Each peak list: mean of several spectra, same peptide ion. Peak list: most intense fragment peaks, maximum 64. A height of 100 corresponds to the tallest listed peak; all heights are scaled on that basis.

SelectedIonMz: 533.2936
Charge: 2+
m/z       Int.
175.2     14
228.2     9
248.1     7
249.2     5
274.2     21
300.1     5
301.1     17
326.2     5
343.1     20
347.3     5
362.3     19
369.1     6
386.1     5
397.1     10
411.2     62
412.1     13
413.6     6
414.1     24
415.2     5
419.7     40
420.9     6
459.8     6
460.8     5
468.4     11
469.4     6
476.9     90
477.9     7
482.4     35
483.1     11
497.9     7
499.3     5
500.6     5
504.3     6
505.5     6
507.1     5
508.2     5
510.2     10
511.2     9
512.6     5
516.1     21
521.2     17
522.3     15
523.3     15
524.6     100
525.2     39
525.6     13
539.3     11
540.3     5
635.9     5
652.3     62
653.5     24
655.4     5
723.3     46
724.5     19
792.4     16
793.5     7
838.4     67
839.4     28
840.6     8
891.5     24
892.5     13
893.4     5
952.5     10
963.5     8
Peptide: INDAIQHVR
Chance of being right: 99%
Modifications: none | Chemical formula: C45H76N16O14 | Monoisotopic mass: 1064.5727 Da | Share of listed intensity explained: 71% | Source protein: Aldehyde reductase Ahr (ahr, P27250) | Protein positions: 317-325 | Taxon: Escherichia coli
Annotated peaks:
parent-H2O^2: 524.6
y8^2: 476.9
y7: 838.4
y5: 652.3
y3: 411.2
y6: 723.3
y7^2: 419.7
parent-NH3^2: 525.2
y7+i: 839.4
b4: 414.1
b8: 891.5
y2: 274.2
b3: 343.1
y6^2: 362.3
y4-H2O: 521.2
b7: 792.4
y1: 175.2
b8+i: 892.5
y3+i: 412.1
y4: 539.3
b4-NH3: 397.1
b5-NH3: 510.2
y8: 952.5
b2: 228.2
b7+i: 793.5
b4+i: 415.2
y4+i: 540.3
a5: 499.3
b6: 655.4
b3-NH3: 326.2

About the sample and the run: Taxon: Escherichia coli. These are CID spectra. The fragment scans are low resolution (about ±0.5 m/z).